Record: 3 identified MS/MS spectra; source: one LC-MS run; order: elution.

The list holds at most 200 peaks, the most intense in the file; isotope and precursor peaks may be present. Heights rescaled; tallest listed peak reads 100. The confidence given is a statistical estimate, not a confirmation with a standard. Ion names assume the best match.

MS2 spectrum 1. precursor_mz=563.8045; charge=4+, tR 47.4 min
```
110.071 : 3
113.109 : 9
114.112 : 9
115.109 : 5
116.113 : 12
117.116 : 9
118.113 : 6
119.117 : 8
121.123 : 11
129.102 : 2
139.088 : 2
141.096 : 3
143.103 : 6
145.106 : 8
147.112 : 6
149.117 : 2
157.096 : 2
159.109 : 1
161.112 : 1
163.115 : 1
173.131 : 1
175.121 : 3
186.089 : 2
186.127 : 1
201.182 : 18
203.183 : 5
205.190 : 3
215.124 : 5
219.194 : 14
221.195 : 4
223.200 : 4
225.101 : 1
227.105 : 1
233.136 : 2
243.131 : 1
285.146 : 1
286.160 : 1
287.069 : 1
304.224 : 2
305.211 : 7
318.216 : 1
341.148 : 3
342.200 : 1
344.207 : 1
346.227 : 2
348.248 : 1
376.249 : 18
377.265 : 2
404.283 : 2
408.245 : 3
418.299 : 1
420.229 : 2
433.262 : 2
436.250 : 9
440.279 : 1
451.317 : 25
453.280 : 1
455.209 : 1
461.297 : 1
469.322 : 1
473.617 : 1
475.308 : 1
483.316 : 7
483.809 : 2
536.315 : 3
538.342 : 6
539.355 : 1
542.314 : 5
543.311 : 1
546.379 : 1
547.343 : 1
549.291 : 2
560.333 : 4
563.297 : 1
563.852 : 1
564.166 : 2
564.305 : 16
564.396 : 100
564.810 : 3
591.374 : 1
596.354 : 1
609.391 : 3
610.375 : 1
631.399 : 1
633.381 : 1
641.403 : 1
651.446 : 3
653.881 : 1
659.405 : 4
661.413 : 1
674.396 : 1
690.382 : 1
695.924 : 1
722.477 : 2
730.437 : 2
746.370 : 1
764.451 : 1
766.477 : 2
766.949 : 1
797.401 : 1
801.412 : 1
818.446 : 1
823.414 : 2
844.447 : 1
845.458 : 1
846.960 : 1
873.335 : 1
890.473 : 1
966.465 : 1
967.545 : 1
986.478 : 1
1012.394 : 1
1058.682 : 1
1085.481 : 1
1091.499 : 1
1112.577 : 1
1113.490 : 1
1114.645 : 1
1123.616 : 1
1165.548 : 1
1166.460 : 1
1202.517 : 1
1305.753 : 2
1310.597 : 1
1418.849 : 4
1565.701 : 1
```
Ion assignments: [(110.071, "immonium H"), (113.109, "tag reporter"), (114.112, "tag reporter"), (115.109, "tag reporter"), (116.113, "tag reporter"), (117.116, "tag reporter"), (118.113, "tag reporter"), (119.117, "tag reporter"), (305.211, "tag ion"), (348.248, "a1"), (376.249, "b1"), (440.279, "y5^2"), (451.317, "y1"), (542.314, "b3-H2O"), (560.333, "b3"), (641.403, "b4-H2O"), (651.446, "y3"), (659.405, "b4"), (730.437, "b5"), (797.401, "y12^2")]
Putative peptide: [iTRAQ8plex]-APSVANVGSHC[Methylthio]DLSLK[iTRAQ8plex] (confidence 0.99)
Theoretical neutral mass: 2251.1914 Da
Explained intensity: 28%
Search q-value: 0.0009
Protein match: Filamin-A (FLNA, P21333)
Position in protein: 2150-2165
Species: Homo sapiens
Stretches of unproven order: P2-S3, N6-C11, D12-L13, S14-L15

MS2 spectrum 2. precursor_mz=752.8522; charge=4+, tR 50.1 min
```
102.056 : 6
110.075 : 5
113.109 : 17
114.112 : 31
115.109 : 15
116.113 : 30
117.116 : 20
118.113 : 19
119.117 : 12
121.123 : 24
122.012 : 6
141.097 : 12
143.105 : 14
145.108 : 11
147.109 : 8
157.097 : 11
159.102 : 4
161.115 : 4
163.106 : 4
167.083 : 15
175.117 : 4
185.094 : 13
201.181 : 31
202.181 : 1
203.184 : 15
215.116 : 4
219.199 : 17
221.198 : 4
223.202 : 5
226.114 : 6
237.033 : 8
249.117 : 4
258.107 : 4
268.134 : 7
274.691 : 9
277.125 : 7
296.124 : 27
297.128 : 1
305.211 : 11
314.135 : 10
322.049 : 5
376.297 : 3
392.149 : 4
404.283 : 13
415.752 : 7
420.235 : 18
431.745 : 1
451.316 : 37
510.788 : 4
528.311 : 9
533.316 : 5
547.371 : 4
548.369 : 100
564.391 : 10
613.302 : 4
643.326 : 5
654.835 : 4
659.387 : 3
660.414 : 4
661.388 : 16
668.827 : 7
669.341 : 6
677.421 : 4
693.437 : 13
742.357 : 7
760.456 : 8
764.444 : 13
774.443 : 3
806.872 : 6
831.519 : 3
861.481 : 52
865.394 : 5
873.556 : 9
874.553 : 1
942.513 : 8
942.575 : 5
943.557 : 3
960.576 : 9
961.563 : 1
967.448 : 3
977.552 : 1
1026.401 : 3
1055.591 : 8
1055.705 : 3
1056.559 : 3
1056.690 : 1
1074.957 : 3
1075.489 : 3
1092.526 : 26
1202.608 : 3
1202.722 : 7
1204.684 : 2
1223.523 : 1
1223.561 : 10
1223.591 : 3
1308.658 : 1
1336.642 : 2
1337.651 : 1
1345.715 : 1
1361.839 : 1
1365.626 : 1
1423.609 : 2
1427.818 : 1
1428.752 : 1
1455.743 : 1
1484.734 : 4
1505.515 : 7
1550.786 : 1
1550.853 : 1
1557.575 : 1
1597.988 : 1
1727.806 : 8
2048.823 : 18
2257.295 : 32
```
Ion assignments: [(113.109, "tag reporter"), (114.112, "tag reporter"), (115.109, "tag reporter"), (116.113, "tag reporter"), (117.116, "tag reporter"), (118.113, "tag reporter"), (119.117, "tag reporter"), (274.691, "y2^2"), (296.124, "PSE-H2O internal"), (297.128, "PSE-H2O internal 13C"), (305.211, "tag ion"), (314.135, "PSE internal"), (322.049, "DC[Methylthio]G internal"), (420.235, "b1"), (431.745, "b5^2"), (451.316, "y1"), (548.369, "y2"), (668.827, "b9^2"), (677.421, "y3"), (742.357, "b10^2"), (764.444, "y4"), (806.872, "b11^2"), (861.481, "y5"), (942.575, "y6-H2O"), (943.557, "y6-NH3"), (960.576, "y6"), (1075.489, "b7-NH3"), (1092.526, "b7"), (1223.561, "b8"), (1336.642, "b9"), (1337.651, "b9 13C"), (1727.806, "b12"), (2048.823, "b15")]
Putative peptide: [iTRAQ8plex]-DSAQRDDMIFEDC[Methylthio]GDVPSEPK[iTRAQ8plex] (confidence 0.99)
Theoretical neutral mass: 3007.3823 Da
Explained intensity: 51%
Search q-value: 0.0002
Protein match: Sodium/potassium-transporting ATPase subunit beta-1 (ATP1B1, P05026)
Position in protein: 114-134
Species: Homo sapiens
Stretches of unproven order: S2-R5, C13-D15

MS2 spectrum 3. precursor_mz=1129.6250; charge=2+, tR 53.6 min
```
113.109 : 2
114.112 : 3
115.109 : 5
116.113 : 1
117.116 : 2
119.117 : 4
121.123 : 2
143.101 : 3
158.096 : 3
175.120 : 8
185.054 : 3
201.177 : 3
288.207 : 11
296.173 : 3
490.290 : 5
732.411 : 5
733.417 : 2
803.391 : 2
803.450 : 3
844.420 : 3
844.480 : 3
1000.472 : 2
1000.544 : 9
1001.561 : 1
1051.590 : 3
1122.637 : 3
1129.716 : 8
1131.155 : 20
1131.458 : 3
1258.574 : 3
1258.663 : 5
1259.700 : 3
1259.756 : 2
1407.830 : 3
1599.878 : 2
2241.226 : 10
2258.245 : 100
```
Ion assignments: [(113.109, "tag reporter"), (114.112, "tag reporter"), (115.109, "tag reporter"), (116.113, "tag reporter"), (117.116, "tag reporter"), (119.117, "tag reporter"), (175.120, "y1"), (288.207, "y2"), (490.290, "b2"), (732.411, "b4"), (733.417, "b4 13C"), (803.450, "b5"), (1000.544, "y9"), (1258.663, "b9")]
Putative peptide: [iTRAQ8plex]-GQLEALQVDGGRLEAELR (confidence 0.90)
Theoretical neutral mass: 2257.2333 Da
Explained intensity: 26%
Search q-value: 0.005
Protein match: Keratin, type II cytoskeletal 7 (KRT7, P08729)
Position in protein: 150-167
Species: Homo sapiens
Stretches of unproven order: G1-Q2, L3-E4, L6-D9, G10-E16

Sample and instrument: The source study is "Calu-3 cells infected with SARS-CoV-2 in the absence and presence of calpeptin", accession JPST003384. The biological material was derived from Homo sapiens. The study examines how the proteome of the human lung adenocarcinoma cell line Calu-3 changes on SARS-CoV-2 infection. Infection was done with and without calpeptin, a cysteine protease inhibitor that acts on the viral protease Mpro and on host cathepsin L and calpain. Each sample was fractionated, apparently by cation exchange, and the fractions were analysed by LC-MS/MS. Sample conditions: strain: Calu-3; material: cells. Enzymatic digestion was performed using trypsin. Instrument for these spectra: TripleTOF 5600.